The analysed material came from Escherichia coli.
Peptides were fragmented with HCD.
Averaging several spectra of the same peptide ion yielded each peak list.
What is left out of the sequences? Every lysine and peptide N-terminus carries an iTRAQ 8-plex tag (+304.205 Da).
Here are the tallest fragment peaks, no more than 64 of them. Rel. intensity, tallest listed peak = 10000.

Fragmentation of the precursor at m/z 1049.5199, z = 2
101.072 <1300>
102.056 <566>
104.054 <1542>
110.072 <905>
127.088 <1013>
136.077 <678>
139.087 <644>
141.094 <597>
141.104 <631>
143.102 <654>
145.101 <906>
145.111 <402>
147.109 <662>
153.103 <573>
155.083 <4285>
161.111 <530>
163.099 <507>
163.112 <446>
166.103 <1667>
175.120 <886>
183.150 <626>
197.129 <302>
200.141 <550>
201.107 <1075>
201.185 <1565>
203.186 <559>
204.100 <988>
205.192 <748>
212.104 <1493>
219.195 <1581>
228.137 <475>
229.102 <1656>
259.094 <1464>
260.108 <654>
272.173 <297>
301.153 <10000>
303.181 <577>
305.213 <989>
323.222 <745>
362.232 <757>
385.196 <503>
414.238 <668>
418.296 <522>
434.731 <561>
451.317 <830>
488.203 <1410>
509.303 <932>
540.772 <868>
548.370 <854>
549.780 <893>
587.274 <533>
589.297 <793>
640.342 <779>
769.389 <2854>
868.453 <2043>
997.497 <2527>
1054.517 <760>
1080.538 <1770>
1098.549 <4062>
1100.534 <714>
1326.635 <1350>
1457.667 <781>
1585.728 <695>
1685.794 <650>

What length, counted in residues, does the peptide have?
17 residues long.

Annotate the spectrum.
mz,ion
204.100,y3
301.153,y4
414.238,y5
362.232,b1
509.303,b2
640.342,b3
769.389,b4
868.453,b5
997.497,b6
1098.549,b7
1326.635,b9
1457.667,b10
1585.728,b11
1080.538,b7-H2O
127.088,internal PG-CO
155.083,internal PG
200.141,internal QV-CO
201.107,internal PM-CO
212.104,internal PGG
228.137,internal QV
229.102,internal PM
260.108,internal MQ
488.203,internal PMMQ
587.274,internal PMMQV
101.072,Imm-Q
102.056,Imm-E
104.054,Imm-M
305.213,cleaved tag

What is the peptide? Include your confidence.
GFMEVETPMMQVIPGGA 99%

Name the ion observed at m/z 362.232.
Ion b1 is the peak at m/z 362.232: the first residue (G), charge 1+.

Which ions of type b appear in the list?
b1, b2, b3, b4, b5, b6, b7, b9, b10 and b11.

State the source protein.
Lysine--tRNA ligase (lysS, P0A8N3), residues 202 to 218 (other genes whose proteins hold it: 1).

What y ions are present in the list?
y3, y4 and y5.